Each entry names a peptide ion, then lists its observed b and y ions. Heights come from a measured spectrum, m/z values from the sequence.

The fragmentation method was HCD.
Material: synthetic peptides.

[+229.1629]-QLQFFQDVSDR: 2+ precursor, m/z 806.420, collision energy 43
175.119 100 y1
290.146 7 y2
358.229 90 b1
377.178 12 y3
471.313 33 b2
476.246 69 y4
591.273 6 y5
599.371 41 b3
719.332 3 y6
746.440 20 b4
866.400 4 y7
893.508 6 b5
1013.469 5 y8
1021.567 2 b6
1136.594 6 b7
1141.527 3 y9
1254.611 5 y10

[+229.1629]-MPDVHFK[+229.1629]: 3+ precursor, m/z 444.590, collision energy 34
330.705 34 y3^2
361.211 27 b1
376.276 34 y1
380.239 6 y4^2
405.212 3 b5^2
458.263 1 b2
486.279 3 y6^2
523.344 89 y2
573.290 100 b3
660.403 7 y3
672.359 29 b4
809.418 2 b5

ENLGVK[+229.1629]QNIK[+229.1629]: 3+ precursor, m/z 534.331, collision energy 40
244.093 32 b2
357.177 2 b3
376.276 100 y1
414.198 3 b4
489.360 34 y2
544.863 48 y5^2
594.397 11 y6^2
603.403 25 y3
622.908 46 y7^2
679.450 10 y8^2
731.461 16 y4
870.525 3 b6

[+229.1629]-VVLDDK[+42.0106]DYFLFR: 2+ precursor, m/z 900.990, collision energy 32
175.119 41 y1
322.187 6 y2
329.239 83 b1
428.307 60 b2
435.271 7 y3
541.391 20 b3
656.418 33 b4
745.403 100 y5
771.445 31 b5
1030.536 55 y7
1056.578 57 b7
1145.563 30 y8
1219.641 12 b8
1260.589 17 y9
1366.709 9 b9
1373.674 19 y10
1472.742 25 y11

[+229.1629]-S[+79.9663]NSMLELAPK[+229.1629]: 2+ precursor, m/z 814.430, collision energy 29
376.276 28 y1
397.169 10 b1
473.328 100 y2
511.211 3 b2
544.366 26 y3
598.244 3 b3
657.450 14 y4
842.368 9 b5
899.576 8 y6
971.411 12 b6
1030.617 4 y7
1084.495 9 b7
1117.649 3 y8
1155.532 17 b8
1231.692 6 y9

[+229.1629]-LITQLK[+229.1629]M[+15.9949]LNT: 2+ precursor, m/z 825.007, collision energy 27
343.254 35 b1
456.338 37 b2
557.386 13 b3
578.397 31 b6^2
651.915 27 b7^2
685.445 18 b4
708.457 53 b8^2
765.478 100 b9^2
798.529 21 b5
851.486 19 y5
964.570 11 y6
1092.628 9 y7
1155.786 8 b6
1193.676 30 y8
1306.760 27 y9

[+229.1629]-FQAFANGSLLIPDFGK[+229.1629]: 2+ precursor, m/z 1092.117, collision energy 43
376.276 51 y1
377.239 65 b1
433.297 31 y2
505.297 100 b2
576.334 75 b3
580.366 61 y3
695.393 32 y4
723.403 63 b4
792.445 88 y5
794.440 32 b5
908.483 29 b6
965.504 19 b7
1052.536 35 b8
1165.620 13 b9

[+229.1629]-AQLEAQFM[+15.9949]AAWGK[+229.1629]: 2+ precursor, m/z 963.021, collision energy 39
301.207 68 b1
376.276 39 y1
429.266 100 b2
433.297 92 y2
542.350 40 b3
619.377 53 y3
671.393 68 b4
690.414 28 y4
742.430 35 b5
761.451 22 y5
870.488 39 b6
908.486 2 y6
1017.557 16 b7
1055.555 1 y7
1164.592 2 b8
1235.629 2 b9
1306.666 1 b10

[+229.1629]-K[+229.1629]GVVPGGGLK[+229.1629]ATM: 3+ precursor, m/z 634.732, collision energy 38
150.058 2 y1
251.106 2 y2
294.218 3 b1^2
322.728 16 b2^2
372.263 100 b3^2
421.797 50 b4^2
470.323 1 b5^2
498.834 3 b6^2
527.345 3 b7^2
530.805 9 y9^2
555.855 5 b8^2
587.428 4 b1
612.397 2 b9^2
644.450 5 b2
679.401 7 y4
743.518 14 b3
792.485 1 y5
842.586 11 b4
849.507 2 y6
906.528 4 y7
963.549 8 y8
1060.602 24 y9
1110.703 1 b8
1159.671 2 y10